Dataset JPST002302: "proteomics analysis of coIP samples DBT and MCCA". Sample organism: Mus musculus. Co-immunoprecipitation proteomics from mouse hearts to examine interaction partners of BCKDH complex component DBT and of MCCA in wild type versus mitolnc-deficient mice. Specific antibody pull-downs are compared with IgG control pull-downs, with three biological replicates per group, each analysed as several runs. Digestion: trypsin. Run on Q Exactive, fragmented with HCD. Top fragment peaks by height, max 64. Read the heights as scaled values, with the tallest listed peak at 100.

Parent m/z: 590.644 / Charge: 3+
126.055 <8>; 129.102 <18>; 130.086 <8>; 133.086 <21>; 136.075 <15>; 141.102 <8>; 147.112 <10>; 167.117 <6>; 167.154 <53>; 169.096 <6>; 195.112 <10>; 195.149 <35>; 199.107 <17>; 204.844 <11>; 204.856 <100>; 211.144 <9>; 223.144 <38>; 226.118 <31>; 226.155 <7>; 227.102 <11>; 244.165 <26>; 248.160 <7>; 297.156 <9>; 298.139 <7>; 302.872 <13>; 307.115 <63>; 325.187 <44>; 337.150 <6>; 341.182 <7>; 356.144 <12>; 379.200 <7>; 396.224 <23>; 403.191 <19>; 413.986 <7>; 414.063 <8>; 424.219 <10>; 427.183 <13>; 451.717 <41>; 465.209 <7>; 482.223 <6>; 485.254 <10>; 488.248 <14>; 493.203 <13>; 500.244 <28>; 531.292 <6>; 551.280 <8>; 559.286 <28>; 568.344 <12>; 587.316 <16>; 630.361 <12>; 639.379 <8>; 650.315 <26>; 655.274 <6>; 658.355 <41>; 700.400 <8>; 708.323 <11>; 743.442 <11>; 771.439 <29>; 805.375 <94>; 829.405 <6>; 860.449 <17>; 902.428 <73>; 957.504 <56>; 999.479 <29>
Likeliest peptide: APQVYVLPPPAEEMTK (prob. 0.99)
Explained intensity: 49% | Backbone bonds with an ion: 12 of 15 | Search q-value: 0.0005 | Neutral mass: 1768.910 Da | Order not fixed by the main ion series: A1-P2, A11-E13
Peak assignments:
805.375	y7
902.428	y8
325.187	int(PQV)
658.355	b6
451.717	y8²⁺
771.439	b7
999.479	y9
500.244	y9²⁺
559.286	b5
396.224	b4
403.191	y7²⁺
129.102	y1-H2O
587.316	int(PQVYV)
136.075	Y immonium
488.248	int(PQVY)
427.183	int(PAEE)
630.361	a6
708.323	y6
743.442	a7
147.112	y1
297.156	b3
141.102	a2
130.086	y1-NH3
700.400	int(PQVYVL)
298.139	int(PAE)
248.160	y2
379.200	y3
655.274	int(PPAEEM)
169.096	b2
531.292	a5